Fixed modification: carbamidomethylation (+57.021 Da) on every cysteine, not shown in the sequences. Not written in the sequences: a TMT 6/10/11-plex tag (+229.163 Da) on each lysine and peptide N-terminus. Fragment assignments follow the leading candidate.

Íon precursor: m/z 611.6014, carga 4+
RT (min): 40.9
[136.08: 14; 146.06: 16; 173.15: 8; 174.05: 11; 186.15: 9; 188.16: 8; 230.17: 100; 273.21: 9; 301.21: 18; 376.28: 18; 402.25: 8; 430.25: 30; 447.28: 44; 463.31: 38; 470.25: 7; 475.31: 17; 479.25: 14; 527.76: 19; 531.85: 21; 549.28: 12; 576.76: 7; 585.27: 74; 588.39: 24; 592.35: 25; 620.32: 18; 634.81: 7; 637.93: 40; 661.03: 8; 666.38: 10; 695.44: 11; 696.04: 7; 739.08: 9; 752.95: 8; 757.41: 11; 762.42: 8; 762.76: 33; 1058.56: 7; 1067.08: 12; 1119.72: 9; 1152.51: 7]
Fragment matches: 136.08 -> immonium Y, 230.17 -> intact tag, 273.21 -> a1+, 301.21 -> b1+, 376.28 -> y1+, 402.25 -> a2+, 430.25 -> b2+, 463.31 -> y2+, 470.25 -> b5++, 475.31 -> y4++, 527.76 -> b6++, 531.85 -> y5++, 576.76 -> b7-NH3++, 585.27 -> b7++, 588.39 -> y6++, 592.35 -> y3+, 620.32 -> b3+, 634.81 -> b8++, 637.93 -> y7++, 661.03 -> b12+++, 695.44 -> y8++, 752.95 -> y9++, 1152.51 -> b7-NH3+
Peptide: AEW[+3.9949]YRDDVLLKESK
Certainty: fairly confident, 90%
Could also be: nothing close
PTMs: oxidation to kynurenine on W3
Explained intensity: 70%
Bond coverage: 12 of 13
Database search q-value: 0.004
Protein match: Myomesin 2 (Myom2, Q14BI5)
Location: 314-327
Taxon: Mus musculus
Observed mass: 2442.376 Da

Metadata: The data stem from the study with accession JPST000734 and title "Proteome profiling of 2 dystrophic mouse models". The sample derives from Mus musculus. The sample: strain: C57BL/6 background; material: tibialis anterior muscle; health: mixed: healthy and Duchenne muscular dystrophy models; multiplexed genotypes: wild type, mdx, mdx52 (3 mice each); fraction: IEF fraction 66. Digestion protease: trypsin. Fragmentation was carried out by HCD, with Q Exactive as the instrument.